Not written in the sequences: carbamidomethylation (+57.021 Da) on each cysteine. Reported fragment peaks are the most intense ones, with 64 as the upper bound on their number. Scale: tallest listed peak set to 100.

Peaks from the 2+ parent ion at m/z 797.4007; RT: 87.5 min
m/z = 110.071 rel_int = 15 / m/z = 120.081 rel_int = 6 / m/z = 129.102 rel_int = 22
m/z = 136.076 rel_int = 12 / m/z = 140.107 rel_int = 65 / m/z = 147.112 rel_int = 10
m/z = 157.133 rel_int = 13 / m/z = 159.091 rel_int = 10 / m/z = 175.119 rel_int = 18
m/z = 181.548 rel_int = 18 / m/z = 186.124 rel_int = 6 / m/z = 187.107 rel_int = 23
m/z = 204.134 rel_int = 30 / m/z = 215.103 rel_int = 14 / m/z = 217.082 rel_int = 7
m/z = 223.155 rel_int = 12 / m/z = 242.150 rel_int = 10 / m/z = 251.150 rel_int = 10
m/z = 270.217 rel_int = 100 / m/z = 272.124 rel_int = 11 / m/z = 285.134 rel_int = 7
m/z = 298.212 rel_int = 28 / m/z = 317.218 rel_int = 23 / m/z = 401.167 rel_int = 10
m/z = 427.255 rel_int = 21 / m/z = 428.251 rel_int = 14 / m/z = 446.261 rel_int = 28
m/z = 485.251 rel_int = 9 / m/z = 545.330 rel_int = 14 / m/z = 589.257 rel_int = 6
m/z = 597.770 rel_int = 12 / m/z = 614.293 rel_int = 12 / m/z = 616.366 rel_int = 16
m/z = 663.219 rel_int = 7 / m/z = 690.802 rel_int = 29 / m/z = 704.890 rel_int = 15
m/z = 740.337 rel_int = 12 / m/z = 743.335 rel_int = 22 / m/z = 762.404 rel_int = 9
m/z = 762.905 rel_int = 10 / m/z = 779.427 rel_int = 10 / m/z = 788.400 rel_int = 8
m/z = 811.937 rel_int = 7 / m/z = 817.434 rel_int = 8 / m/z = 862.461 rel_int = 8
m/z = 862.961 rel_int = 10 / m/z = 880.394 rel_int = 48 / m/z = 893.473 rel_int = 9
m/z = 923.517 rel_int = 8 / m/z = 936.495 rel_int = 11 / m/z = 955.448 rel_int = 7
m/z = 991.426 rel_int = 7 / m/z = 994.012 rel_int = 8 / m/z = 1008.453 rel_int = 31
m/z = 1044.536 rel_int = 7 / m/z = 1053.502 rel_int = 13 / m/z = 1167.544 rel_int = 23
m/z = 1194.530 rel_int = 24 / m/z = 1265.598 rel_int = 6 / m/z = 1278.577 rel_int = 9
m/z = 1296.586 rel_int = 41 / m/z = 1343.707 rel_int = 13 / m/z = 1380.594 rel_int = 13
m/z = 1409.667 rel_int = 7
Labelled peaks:
a2: 270.217
y11: 1296.586
y2: 204.134
b2: 298.212
y4: 446.261
y10: 1167.544
y2-NH3: 187.107
y3: 317.218
y1-H2O: 129.102
b3: 427.255
y6: 616.366
y5: 545.330
y4-H2O: 428.251
y9: 1053.502
a1: 157.133
imm(Y): 136.076
y1: 147.112
y7: 779.427
y8: 893.473
y11-H2O: 1278.577
y7-NH3: 762.404
precursor-H2O^2+: 788.400
y12: 1409.667
y2-H2O: 186.124
Putative IDs: {"K[+56.0262]LENCNYAVELGK": "85%"}
Monoisotopic mass: 1592.7868 Da
Precursor mass error: +0.0 ppm
Bond coverage: 12 of 12
Observed mass: 1592.787 Da

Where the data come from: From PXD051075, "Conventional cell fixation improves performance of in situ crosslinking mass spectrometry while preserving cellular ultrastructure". Species in the dataset: Escherichia coli and Homo sapiens. Sample conditions: strain: A549; material: cells; treatment: no fixation; dose: 1 mM labeling reagent; time: 30 min labeling; medium: Ham's F-12K with 10% FBS. The protein sample was treated with trypsin for digestion. Precursors were fragmented using HCD; instrument: Orbitrap Eclipse.